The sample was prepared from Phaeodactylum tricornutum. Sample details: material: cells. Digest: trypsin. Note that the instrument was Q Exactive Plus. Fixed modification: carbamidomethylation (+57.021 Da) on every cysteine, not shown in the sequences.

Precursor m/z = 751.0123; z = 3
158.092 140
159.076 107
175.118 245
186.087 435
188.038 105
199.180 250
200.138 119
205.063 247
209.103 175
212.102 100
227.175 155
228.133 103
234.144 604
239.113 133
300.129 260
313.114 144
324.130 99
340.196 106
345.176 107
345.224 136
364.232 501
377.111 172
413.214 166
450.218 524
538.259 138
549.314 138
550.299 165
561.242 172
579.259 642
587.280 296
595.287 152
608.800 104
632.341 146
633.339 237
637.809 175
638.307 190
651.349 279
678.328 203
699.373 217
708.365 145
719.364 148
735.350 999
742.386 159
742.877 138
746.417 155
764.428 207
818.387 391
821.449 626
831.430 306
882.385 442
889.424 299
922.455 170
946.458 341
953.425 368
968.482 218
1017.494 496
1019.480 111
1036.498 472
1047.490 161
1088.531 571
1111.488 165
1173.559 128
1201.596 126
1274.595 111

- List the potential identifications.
  #1 ILHADTLGM(+15.99)GDGTAM(+15.99)GVESESK (prob. 0.99)

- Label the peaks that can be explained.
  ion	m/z
internal GT	159.076
a2	199.180
internal GM(+15.99)	205.063
internal HA	209.103
b2	227.175
y2	234.144
internal HAD	324.130
y3-H2O	345.176
b3	364.232
internal GM(+15.99)GD	377.111
y4	450.218
b5	550.299
y5	579.259
b6-H2O	633.339
b6	651.349
y6	678.328
y7	735.350
b7-H2O	746.417
b7	764.428
y8-CH4SO	818.387
b8	821.449
y8	882.385
y9-CH4SO	889.424
y9	953.425
b9	968.482
y11-CH4SO	1047.490
y11	1111.488